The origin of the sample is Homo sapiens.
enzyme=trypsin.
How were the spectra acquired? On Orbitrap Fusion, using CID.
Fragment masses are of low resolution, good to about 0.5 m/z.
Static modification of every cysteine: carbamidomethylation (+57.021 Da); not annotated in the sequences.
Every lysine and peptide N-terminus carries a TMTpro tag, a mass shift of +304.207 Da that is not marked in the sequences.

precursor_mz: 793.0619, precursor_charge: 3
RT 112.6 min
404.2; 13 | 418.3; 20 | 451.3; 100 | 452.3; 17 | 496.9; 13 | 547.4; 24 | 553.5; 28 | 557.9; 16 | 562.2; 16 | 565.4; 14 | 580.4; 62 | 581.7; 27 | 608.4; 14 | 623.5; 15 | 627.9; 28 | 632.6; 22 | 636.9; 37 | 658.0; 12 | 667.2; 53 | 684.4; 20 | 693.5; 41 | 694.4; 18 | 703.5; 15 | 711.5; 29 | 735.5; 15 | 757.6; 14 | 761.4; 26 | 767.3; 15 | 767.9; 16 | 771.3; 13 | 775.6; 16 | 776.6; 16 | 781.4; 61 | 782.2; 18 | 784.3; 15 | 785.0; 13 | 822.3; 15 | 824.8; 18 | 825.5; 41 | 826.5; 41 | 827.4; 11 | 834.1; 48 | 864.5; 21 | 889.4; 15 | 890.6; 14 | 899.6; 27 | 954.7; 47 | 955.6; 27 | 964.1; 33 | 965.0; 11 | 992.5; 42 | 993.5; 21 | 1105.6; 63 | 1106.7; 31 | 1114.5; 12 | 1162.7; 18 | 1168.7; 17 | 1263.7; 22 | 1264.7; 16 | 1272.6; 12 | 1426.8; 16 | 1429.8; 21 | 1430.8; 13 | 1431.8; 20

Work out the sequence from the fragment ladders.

The neutral mass of the precursor (m/z 793.0619, 3+) is 2376.164 Da.

The y ladder begins at 19.018 (water plus a proton) and is read from the C-terminus:
y1 451.3: +432.3 = K(+304.21)
y2 580.4: +129.1 = E
y3 711.5: +131.1 = M
y4 826.5: +115.0 = D
y6 1114.5: +288.0 = a gap that may be C(+57.02) + Q (this step gives no order)
y8 1272.6: +158.1 = a gap that may be A + S, or G + T (this step gives no order)
From: last y ion; to: whole peptide (MH+); difference: 1104.6 = a gap (residues unknown)

b series from the N-terminal end, starting value H+ (1.007):
b1 404.2: +403.2 = V with the terminal +304.21
b 735.5: +331.3 = a gap (residues unknown)
b 864.5: +129.0 = E
b 992.5: +128.0 = Q
b 1105.6: +113.1 = L/I
b 1162.7: +57.1 = G
b 1263.7: +101.0 = T

These singly charged ions give only part of the sequence: V[gap 331.3]EQLGT[gap 288.0]DMEK. L = Leu or Ile.

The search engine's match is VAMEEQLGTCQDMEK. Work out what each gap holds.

331.3: AME, 331.120 by calculation
288.0: C[Carbamidomethyl]Q, 288.089 by calculation
Calculated mass 2376.162 Da; observed 2376.164 Da.

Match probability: 0.99
Annotated peaks:
| m/z | ion |
|---|---|
| 451.3 | y1 |
| 580.4 | y2 |
| 711.5 | y3 |
| 826.5 | y4 |
| 1114.5 | y6 |
| 557.9 | y6²⁺ |
| 608.4 | y7²⁺ |
| 1272.6 | y8 |
| 636.9 | y8²⁺ |
| 693.5 | y9²⁺ |
| 757.6 | y10²⁺ |
| 404.2 | b1 |
| 735.5 | b4 |
| 864.5 | b5 |
| 992.5 | b6 |
| 1105.6 | b7 |
| 553.5 | b7²⁺ |
| 1162.7 | b8 |
| 1263.7 | b9 |
| 632.6 | b9²⁺ |
| 776.6 | b11²⁺ |
| 834.1 | b12²⁺ |
| 899.6 | b13²⁺ |
| 964.1 | b14²⁺ |
| 627.9 | y8-H2O²⁺ |
| 623.5 | b9-H2O²⁺ |
| 703.5 | b10-H2O²⁺ |
| 452.3 | y1 M+1 |
| 827.4 | y4 M+1 |
| 993.5 | b6 M+1 |
| 1106.7 | b7 M+1 |
| 1264.7 | b9 M+1 |